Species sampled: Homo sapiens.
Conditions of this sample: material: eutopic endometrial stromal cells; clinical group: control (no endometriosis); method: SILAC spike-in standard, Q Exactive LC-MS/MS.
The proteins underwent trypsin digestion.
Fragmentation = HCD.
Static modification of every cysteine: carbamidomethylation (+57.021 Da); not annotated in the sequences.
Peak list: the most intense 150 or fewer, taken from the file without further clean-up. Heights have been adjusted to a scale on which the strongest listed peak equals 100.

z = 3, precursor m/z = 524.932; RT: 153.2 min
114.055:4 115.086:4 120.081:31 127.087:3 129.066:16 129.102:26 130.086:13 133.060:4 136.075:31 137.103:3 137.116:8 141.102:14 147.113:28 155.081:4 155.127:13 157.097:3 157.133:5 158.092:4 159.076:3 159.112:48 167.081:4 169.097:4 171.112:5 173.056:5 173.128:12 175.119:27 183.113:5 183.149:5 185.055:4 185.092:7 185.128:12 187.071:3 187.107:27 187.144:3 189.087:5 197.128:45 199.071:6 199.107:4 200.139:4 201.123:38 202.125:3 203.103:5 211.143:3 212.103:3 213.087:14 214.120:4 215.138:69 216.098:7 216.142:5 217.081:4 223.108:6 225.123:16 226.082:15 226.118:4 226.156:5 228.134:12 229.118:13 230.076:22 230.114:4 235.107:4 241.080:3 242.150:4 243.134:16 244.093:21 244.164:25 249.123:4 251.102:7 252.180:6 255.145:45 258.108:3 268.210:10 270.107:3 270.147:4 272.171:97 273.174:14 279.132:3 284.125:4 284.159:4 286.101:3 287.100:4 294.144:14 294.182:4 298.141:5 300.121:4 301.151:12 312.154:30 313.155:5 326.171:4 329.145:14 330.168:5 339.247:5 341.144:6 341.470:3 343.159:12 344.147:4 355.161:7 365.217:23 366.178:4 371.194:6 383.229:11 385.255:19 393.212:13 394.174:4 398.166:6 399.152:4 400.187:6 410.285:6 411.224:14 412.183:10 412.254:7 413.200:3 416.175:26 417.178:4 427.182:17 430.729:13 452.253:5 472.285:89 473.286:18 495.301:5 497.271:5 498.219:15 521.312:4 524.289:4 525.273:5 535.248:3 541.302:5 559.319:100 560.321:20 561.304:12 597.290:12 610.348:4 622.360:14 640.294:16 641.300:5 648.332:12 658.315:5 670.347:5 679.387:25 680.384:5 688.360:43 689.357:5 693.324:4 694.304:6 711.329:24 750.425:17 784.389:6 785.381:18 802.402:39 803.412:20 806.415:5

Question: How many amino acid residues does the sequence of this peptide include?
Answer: 14 residues long.

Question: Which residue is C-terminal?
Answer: R (arginine).

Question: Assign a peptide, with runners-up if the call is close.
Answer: EISVNDLNESSIPR
Probability correct: 0.99
Other possibilities: nothing close

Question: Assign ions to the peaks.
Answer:
158.092	y1-NH3
159.112	int. SV-CO
169.097	int. SV-H2O
173.128	int. IS-CO
175.119	y1
183.113	int. IS-H2O
183.149	int. IP-CO
187.107	int. SV
189.087	int. ES-CO
199.071	int. ES-H2O
201.123	int. IS
202.125	int. IS M+1
211.143	int. IP
214.120	int. VN
215.138	a2
216.098	int. NE-CO
216.142	a2 M+1
217.081	int. ES
225.123	b2-H2O
226.082	int. NE-H2O
228.134	y4-NH3++
229.118	int. DL
230.076	int. ND
243.134	b2
244.093	int. NE
255.145	y2-NH3
272.171	y2
273.174	y2 M+1
301.151	int. SVN
312.154	b3-H2O
313.155	b3-H2O M+1
329.145	int. VND
330.168	b3
343.159	int. NDL
385.255	y3
411.224	b4-H2O
416.175	int. SVND
417.178	int. SVND M+1
472.285	y4
473.286	y4 M+1
541.302	y5-H2O
559.319	y5
560.321	y5 M+1
640.294	b6-H2O
641.300	b6-H2O M+1
670.347	y6-H2O
688.360	y6
784.389	y7-H2O
785.381	y7-NH3
802.402	y7
803.412	y7 M+1

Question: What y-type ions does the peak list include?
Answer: y1, y2, y3, y4, y5, y6 and y7.

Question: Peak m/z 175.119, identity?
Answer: mz=175.119; ion=y1; description=the last residue (R), charge 1+

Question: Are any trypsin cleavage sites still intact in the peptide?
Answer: None.

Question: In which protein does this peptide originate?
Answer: Motile sperm domain-containing protein 2 (MOSPD2, Q8NHP6), residues 74 to 87.